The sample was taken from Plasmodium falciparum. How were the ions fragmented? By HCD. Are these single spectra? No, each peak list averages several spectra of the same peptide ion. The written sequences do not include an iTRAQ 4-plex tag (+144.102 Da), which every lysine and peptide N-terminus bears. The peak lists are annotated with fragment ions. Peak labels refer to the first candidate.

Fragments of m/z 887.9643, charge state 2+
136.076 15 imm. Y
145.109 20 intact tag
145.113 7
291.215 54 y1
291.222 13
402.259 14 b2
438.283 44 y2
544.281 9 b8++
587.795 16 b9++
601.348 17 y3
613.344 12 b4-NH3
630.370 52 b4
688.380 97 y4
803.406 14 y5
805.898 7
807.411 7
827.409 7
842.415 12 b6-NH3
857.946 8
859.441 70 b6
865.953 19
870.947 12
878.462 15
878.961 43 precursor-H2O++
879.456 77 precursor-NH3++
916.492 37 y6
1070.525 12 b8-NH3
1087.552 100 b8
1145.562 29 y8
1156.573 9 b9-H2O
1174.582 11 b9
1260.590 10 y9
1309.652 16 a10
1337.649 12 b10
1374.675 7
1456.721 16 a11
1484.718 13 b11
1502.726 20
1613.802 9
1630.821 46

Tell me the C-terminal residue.
Lysine (K).

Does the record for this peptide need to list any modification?
Nope.

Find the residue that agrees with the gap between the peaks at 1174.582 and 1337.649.
A difference of 163.067 is observed; it matches tyrosine (Y), residue mass 163.063.

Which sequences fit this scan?
TRLDNDLDSYFK
Posterior probability: 99%

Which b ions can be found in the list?
b2, b4, b6, b8, b9, b10 and b11.

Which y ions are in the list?
y1, y2, y3, y4, y5, y6, y8 and y9.